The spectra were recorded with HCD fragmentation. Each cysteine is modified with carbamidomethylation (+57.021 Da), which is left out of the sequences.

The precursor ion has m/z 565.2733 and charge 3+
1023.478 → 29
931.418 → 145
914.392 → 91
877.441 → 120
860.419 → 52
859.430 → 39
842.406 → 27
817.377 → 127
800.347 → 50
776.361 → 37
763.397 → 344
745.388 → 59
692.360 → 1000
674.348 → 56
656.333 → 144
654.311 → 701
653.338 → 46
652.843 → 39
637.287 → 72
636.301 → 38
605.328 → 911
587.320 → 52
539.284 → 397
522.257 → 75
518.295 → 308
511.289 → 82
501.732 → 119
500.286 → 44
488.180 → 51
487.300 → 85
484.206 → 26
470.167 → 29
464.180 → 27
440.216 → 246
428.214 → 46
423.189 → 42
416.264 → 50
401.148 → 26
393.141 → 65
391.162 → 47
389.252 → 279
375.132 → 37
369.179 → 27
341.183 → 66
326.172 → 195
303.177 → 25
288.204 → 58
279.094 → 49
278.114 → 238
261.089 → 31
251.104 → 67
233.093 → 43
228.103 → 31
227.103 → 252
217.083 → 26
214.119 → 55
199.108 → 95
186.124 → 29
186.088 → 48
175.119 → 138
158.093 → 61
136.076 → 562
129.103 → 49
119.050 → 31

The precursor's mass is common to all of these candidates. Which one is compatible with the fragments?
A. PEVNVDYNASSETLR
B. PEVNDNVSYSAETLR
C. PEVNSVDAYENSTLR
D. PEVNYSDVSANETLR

PEVNVDYNASSETLR, listed as A. Ion types: b and y; matched: 15 for A, 7 for B, 6 for C and 7 for D.

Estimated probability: 99%
Matched peaks:
imm. Y 136.076
y1-NH3 158.093
y1 175.119
NA internal 186.088
y3-H2O++ 186.124
a2 199.108
VN internal 214.119
SE internal 217.083
b2 227.103
YN internal 278.114
y2 288.204
b3 326.172
y3 389.252
DYN internal 393.141
b4-NH3 423.189
VNVD internal 428.214
b4 440.216
DYNA internal 464.180
y4-H2O 500.286
a5 511.289
y4 518.295
b5-NH3 522.257
b5 539.284
y5-H2O 587.320
y5 605.328
b6-H2O 636.301
b6-NH3 637.287
b6 654.311
y6-H2O 674.348
y6 692.360
y7-H2O 745.388
y7 763.397
b7-NH3 800.347
b7 817.377
y8-H2O 859.430
y8-NH3 860.419
y8 877.441
b8-NH3 914.392
b8 931.418
y9-NH3 1023.478